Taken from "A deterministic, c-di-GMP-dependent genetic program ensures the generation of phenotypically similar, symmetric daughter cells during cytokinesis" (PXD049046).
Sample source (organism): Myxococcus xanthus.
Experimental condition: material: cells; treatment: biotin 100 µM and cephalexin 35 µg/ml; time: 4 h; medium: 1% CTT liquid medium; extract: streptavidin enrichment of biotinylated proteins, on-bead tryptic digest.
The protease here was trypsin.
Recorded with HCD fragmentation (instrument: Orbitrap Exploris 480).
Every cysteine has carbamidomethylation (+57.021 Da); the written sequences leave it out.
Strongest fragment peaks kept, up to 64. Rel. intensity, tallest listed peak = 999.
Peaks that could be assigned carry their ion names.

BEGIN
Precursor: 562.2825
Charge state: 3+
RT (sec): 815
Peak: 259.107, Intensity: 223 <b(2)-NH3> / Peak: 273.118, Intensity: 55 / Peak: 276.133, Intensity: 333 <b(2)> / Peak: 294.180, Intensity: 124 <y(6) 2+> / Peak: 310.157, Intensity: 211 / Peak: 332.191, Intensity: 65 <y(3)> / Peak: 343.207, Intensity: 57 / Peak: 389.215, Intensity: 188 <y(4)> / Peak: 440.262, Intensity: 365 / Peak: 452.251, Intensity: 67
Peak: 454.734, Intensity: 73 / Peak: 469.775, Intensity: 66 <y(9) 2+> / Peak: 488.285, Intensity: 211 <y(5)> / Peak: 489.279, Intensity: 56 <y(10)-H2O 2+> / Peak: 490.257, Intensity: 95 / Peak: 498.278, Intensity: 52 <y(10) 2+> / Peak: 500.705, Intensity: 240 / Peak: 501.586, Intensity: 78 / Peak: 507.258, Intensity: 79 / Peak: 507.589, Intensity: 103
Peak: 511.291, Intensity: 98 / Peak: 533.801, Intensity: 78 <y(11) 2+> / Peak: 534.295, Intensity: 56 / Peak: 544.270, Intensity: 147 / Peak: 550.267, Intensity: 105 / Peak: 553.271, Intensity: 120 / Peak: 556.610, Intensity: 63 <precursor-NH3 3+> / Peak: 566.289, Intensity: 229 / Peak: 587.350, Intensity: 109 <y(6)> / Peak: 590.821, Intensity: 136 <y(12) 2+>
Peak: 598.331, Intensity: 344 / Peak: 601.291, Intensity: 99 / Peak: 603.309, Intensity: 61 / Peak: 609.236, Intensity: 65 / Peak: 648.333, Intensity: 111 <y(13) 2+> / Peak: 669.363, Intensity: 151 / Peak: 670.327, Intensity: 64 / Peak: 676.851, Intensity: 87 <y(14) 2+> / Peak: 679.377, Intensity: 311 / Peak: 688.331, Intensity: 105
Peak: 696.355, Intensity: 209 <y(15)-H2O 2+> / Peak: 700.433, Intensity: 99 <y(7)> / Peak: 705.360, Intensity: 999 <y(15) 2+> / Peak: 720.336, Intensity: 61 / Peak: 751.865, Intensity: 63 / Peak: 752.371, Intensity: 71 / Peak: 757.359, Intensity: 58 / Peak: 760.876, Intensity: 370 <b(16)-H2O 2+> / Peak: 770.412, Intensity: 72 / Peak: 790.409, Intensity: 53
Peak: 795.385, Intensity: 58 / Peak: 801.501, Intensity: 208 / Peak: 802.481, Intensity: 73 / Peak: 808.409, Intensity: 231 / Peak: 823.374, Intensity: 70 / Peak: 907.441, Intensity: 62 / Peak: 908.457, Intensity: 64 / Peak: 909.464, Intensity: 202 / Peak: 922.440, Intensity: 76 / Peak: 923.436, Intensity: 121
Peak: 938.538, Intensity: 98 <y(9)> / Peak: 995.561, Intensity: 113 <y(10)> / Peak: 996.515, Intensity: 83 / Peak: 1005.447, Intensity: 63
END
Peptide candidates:
1) FQGGN(deam)NAGHTLVVGGQK, probability 0.85
2) FQGGNN(deam)AGHTLVVGGQK, probability 0.10
The fragments leave the site open.
PTMs: deamidation on N5; Monoisotopic mass: 1683.8329 Da; Precursor mass error: -4.3 ppm; Organism: Myxococcus xanthus